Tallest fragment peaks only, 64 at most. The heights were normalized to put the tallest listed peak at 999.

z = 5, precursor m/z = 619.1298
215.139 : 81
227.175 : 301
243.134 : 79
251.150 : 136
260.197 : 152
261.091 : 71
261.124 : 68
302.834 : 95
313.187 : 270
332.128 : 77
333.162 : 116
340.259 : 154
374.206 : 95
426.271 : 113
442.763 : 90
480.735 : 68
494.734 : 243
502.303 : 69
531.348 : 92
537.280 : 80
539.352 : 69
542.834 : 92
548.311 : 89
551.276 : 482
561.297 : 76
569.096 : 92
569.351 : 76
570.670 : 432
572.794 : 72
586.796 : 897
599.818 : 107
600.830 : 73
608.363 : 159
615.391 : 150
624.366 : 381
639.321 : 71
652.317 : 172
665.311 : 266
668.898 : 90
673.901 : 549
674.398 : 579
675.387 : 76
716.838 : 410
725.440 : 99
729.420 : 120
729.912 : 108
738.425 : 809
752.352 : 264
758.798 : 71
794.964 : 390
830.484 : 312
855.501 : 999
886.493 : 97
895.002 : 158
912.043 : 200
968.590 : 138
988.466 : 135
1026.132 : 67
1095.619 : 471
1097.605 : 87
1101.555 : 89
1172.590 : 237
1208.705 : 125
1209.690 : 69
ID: IHYHNPPELAMEALEVYFRLHASILK
Confidence in the match: very high
Alternatives: n/a
Chemical formula: C144H219N37O37S
Precursor mass error: +0.4 ppm
Bonds covered: 15 of 25
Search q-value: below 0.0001
Measured neutral mass: 3090.613 Da
Order taken from the database: I1-H2, Y3-H4, P6-E8, F18-H21, A22-I24, L25-K26
Fragment matches: 586.796 (b10++); 738.425 (y12++); 674.398 (y11++ M+1); 673.901 (y11++); 551.276 (b4); 716.838 (b12++); 794.964 (y13++); 624.366 (y10++); 830.484 (y14++); 227.175 (internal IL); 665.311 (b5); 752.352 (b13++); 494.734 (b8++); 1172.590 (b10); 652.317 (b11++); 895.002 (y15++); 260.197 (y2); 251.150 (b2); 988.466 (b8); 729.420 (y12-H2O++); 333.162 (b5++); 729.912 (y12-NH3++); 886.493 (y15-NH3++); 531.348 (y5); 542.834 (y9++); 1101.555 (b9); 215.139 (internal EL-CO); 243.134 (internal EL); 332.128 (internal AME); 639.321 (internal PPELAM); 261.091 (internal ME)

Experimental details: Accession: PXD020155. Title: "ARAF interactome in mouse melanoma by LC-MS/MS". This sample is of Mus musculus origin. Experimental condition: strain: NRAS-mutated mouse melanoma cells; material: cultured melanoma cells; medium: HAM F-12 with 10% fetal bovine serum; extract: anti-ARAF immunoprecipitation, on-bead tryptic digest. The digestion used trypsin. Which instrument and fragmentation? Q Exactive HF-X and HCD.